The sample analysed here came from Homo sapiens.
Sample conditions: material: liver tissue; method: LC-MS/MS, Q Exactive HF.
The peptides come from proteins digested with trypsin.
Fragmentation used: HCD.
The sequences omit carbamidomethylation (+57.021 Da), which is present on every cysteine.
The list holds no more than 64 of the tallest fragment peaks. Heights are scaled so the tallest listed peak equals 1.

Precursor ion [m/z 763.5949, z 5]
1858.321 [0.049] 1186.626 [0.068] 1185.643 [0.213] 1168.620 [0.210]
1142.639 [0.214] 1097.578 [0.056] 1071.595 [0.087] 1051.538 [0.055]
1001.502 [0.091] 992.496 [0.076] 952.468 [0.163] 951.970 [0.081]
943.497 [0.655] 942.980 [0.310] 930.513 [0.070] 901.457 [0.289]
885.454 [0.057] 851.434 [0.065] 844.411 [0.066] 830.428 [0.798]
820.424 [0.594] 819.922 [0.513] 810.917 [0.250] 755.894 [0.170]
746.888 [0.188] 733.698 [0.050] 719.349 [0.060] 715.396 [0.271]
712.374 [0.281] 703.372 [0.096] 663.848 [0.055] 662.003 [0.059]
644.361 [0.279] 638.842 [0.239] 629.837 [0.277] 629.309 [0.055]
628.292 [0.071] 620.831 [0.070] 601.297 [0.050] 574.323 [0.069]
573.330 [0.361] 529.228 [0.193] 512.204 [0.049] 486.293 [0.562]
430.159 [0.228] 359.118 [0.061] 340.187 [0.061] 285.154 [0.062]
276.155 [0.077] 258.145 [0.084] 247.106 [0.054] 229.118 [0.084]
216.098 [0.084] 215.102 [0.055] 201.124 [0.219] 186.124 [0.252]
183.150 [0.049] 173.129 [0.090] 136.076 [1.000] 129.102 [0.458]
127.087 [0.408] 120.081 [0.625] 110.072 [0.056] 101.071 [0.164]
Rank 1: GKPIHHFLGTSTFSQYTVVDENAVAK(carb)IDAASPLEK (prob. 0.99)
Molecular formula: C171H265N45O54; Calculated monoisotopic mass: 3812.9374 Da; Mass error: +0.2 ppm; Matched intensity: 86%
Annotated peaks:
1858.321 [0.049] [?] 1186.626 [0.068] [?] 1185.643 [0.213] [y11] 1168.620 [0.210] [y11-NH3]
1142.639 [0.214] [?] 1097.578 [0.056] [y10-NH3] 1071.595 [0.087] [b10-NH3] 1051.538 [0.055] [?]
1001.502 [0.091] [b18^2] 992.496 [0.076] [b18-H2O^2] 952.468 [0.163] [b17^2 13C] 951.970 [0.081] [b17^2]
943.497 [0.655] [y9] 942.980 [0.310] [b17-H2O^2] 930.513 [0.070] [b8] 901.457 [0.289] [b16^2]
885.454 [0.057] [?] 851.434 [0.065] [?] 844.411 [0.066] [?] 830.428 [0.798] [y8]
820.424 [0.594] [b15^2 13C] 819.922 [0.513] [b15^2] 810.917 [0.250] [b15-H2O^2] 755.894 [0.170] [b14^2]
746.888 [0.188] [b14-H2O^2] 733.698 [0.050] [?] 719.349 [0.060] [?] 715.396 [0.271] [y7]
712.374 [0.281] [b13^2] 703.372 [0.096] [b13-H2O^2] 663.848 [0.055] [?] 662.003 [0.059] [?]
644.361 [0.279] [y6] 638.842 [0.239] [b12^2] 629.837 [0.277] [b12-H2O^2] 629.309 [0.055] [?]
628.292 [0.071] [?] 620.831 [0.070] [?] 601.297 [0.050] [b16^3] 574.323 [0.069] [?]
573.330 [0.361] [y5] 529.228 [0.193] [?] 512.204 [0.049] [?] 486.293 [0.562] [y4]
430.159 [0.228] [int(DENA)] 359.118 [0.061] [int(DEN)] 340.187 [0.061] [int(PLE)] 285.154 [0.062] [int(NAV)]
276.155 [0.077] [y2] 258.145 [0.084] [y2-H2O] 247.106 [0.054] [?] 229.118 [0.084] [int(ID)]
216.098 [0.084] [int(SQ)] 215.102 [0.055] [int(VD)] 201.124 [0.219] [int(TV)] 186.124 [0.252] [b2]
183.150 [0.049] [?] 173.129 [0.090] [int(TV-CO)] 136.076 [1.000] [Y immonium] 129.102 [0.458] [y1-H2O]
127.087 [0.408] [?] 120.081 [0.625] [F immonium] 110.072 [0.056] [H immonium] 101.071 [0.164] [Q immonium]